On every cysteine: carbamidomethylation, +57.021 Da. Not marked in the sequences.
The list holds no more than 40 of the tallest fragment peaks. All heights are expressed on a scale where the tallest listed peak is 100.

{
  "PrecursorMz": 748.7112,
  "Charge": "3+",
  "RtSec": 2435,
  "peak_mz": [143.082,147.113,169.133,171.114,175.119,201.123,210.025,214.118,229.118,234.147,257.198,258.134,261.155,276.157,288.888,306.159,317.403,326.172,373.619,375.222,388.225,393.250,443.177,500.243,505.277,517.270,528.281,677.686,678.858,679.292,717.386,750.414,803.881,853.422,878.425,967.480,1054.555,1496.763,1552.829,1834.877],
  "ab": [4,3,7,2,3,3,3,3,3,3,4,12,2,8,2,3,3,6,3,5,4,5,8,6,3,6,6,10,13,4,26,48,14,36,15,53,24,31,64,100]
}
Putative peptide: AAAPVEVDDEAFARNEALVEK
Match probability: 90%
PTMs: none
Theoretical neutral mass: 2243.1070 Da
Mass error: +2.1 ppm
Share of listed intensity explained: 42%
Backbone bonds with an ion: 9 of 20
Species: Chlamydomonas reinhardtii
Order not shown by the fragments: D8-L18
Labelled peaks: b2 at 143.082 | y1 at 147.113 | internal-VE-CO at 201.123 | b3 at 214.118 | internal-VE at 229.118 | y2 at 276.157 | internal-PVE at 326.172 | y3 at 375.222 | y14++ at 803.881 | y15++ at 853.422 | y17++ at 967.480 | y16 at 1834.877

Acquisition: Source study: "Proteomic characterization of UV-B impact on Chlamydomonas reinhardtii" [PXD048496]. In terms of species, the sample is from Chlamydomonas reinhardtii. The sample: material: cells, membrane-enriched pellet; treatment: UV-B; time: 16 h; medium: High Salt Medium. Digest: trypsin. Source instrument: Q Exactive HF.